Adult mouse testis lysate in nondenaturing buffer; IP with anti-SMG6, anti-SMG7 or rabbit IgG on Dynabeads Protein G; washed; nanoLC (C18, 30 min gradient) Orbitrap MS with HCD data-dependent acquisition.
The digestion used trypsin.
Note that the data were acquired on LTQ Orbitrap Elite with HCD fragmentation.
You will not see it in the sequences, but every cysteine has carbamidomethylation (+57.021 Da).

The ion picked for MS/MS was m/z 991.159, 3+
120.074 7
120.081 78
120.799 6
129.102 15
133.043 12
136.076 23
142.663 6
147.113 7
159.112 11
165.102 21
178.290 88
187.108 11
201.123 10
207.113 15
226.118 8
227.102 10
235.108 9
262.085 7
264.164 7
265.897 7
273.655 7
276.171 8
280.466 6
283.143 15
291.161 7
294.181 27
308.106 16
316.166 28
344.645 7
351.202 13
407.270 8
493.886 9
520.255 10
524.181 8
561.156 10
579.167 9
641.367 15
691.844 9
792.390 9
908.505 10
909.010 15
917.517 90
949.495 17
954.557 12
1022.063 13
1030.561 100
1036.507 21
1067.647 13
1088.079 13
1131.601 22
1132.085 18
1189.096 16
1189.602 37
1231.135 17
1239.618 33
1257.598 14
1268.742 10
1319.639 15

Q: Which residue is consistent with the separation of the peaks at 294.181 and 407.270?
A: Observed difference: 113.089. Matching residue: leucine or isoleucine (L/I). Residue mass: 113.084.

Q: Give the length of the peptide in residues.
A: It has 26 residues.

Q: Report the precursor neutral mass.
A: The expression (m/z − 1.00728) × 3 evaluates to 2970.455 Da.

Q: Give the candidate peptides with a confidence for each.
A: VSFCTDSDPEPQGFHTVLSLLSFLFK (firm, 99%)

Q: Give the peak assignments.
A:
y1	147.113
y2	294.181
y3	407.270
y5	641.367
y8	954.557
y9	1067.647
y16(2+)	917.517
y18(2+)	1030.561
y19(2+)	1088.079
y20(2+)	1131.601
y21(2+)	1189.096
y22(2+)	1239.618
y23(2+)	1319.639
b2	187.108
y1-H2O	129.102
y2-H2O	276.171
y16-H2O(2+)	908.505
y16-NH3(2+)	909.010
y18-NH3(2+)	1022.063
y22-NH3(2+)	1231.135
b3-H2O	316.166
a2	159.112
TV internal	201.123
SF-CO internal	207.113
PQ internal	226.118
PE internal	227.102
SF internal	235.108
CT internal	262.085
FC internal	308.106
FCTD internal	524.181
immonium F	120.081
immonium C(cam)	133.043
y21(2+)+i	1189.602